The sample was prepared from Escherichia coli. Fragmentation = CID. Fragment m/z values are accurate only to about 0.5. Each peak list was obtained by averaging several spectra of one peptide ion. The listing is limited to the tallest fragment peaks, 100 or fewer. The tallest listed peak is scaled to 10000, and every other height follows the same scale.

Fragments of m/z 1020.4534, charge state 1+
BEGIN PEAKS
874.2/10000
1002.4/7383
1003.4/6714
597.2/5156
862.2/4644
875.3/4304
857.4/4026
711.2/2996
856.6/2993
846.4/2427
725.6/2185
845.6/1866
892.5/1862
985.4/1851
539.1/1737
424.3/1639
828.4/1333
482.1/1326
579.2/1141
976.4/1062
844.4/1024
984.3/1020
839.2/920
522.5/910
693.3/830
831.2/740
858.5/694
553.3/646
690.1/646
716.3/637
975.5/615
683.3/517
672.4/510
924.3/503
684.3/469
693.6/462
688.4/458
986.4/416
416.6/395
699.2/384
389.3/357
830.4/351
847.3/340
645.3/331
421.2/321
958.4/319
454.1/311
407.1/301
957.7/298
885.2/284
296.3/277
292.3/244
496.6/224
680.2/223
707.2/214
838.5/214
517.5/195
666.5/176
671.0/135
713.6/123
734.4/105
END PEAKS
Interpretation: TGHWDNYK (99%)
Modified residues: none
Chemical formula: C46H61N13O14
Matched intensity: 53%
Species: Escherichia coli
Peak labels:
- b7, 874.2
- precursor-H2O, 1002.4
- b5, 597.2
- y6, 862.2
- b7 iso1, 875.3
- b6, 711.2
- a7, 846.4
- y4, 539.1
- y3, 424.3
- b4, 482.1
- b5-H2O, 579.2
- y6-H2O, 844.4
- b6-H2O, 693.3